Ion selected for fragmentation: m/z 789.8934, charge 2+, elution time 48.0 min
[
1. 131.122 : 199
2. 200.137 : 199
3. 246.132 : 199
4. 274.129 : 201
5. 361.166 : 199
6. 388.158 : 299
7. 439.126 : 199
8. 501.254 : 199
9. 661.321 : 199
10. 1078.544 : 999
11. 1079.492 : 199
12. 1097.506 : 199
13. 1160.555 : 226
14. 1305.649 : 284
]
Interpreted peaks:
1078.544 y_9
1305.649 y_11 +NI
388.158 b_3 +LC[+57.0215]N
501.254 b_4 +I
ID: LC[+57.0215]NIPLEDVTNYK - fairly confident
Modifications: carbamidomethylation on C2; Monoisotopic mass: 1577.7759 Da; Precursor error: -2.3 ppm; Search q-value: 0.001; Neutral mass: 1577.772 Da

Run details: Organisms in this study: Pan troglodytes and Pongo pygmaeus. Experimental condition: material: sperm cells. The protease used was trypsin. The mass spectrometer used for acquisition was Orbitrap Fusion.